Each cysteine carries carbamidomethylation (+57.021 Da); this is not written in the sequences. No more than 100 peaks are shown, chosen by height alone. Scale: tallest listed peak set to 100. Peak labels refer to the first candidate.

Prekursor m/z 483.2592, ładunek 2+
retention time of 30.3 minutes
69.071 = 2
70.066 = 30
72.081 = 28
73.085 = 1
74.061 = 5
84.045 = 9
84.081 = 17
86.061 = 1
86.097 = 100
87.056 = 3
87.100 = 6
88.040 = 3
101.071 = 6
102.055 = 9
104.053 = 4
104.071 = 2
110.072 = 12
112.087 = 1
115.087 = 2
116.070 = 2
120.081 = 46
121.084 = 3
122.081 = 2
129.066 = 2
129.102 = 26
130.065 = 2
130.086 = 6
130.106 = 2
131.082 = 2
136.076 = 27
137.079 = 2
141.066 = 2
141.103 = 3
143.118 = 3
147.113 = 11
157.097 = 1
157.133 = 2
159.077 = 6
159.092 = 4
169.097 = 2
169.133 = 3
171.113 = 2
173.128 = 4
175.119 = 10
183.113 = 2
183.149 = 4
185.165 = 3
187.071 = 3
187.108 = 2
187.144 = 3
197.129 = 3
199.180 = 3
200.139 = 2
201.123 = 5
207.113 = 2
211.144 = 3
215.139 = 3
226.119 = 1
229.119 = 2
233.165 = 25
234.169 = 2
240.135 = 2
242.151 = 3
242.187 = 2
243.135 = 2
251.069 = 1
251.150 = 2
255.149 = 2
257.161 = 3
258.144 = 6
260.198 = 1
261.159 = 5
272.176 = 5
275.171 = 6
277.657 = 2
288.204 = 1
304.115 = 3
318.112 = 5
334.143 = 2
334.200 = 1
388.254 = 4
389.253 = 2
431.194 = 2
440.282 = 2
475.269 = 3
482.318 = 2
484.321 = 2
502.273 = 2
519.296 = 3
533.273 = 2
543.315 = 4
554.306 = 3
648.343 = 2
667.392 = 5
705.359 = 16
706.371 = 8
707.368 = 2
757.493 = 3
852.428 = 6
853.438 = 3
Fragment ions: 147.113 -> y(1) | 275.171 -> y(2) | 388.254 -> y(3) | 519.296 -> y(4) | 648.343 -> y(5) | 705.359 -> y(6) | 852.428 -> y(7) | 261.159 -> b(2) | 129.102 -> y(1)-H2O | 130.086 -> y(1)-NH3 | 257.161 -> y(2)-H2O | 258.144 -> y(2)-NH3 | 502.273 -> y(4)-NH3 | 233.165 -> a(2) | 159.077 -> int. GE-CO | 187.071 -> int. GE | 242.151 -> int. LQ | 318.112 -> int. GEM | 431.194 -> int. GEML | 84.045 -> imm(E-H2O) | 84.081 -> imm(K-NH3) | 86.097 -> imm(L/I) | 101.071 -> imm(Q) | 102.055 -> imm(E) | 104.053 -> imm(M) | 120.081 -> imm(F) | 87.100 -> imm(L/I) isotope | 121.084 -> imm(F) isotope | 130.106 -> y(1)-H2O isotope | 234.169 -> a(2) isotope | 853.438 -> y(7) isotope
Shortlist:
1. LFGEMLQK [99%]
Modified residues: none
Monoisotopic mass: 964.5052 Da
Precursor mass error: -1.4 ppm
Intensity explained: 57%
Bond coverage: 7 of 7
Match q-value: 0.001
Measured neutral mass: 964.504 Da
Order taken from the database: none

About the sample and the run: The sample was prepared from Pocillopora acuta. Sample details: material: whole larvae (pool of 10); time: stage 4 settler. Protease used: trypsin. Mass spectrometer: Q Exactive HF. Fragmentation method: HCD.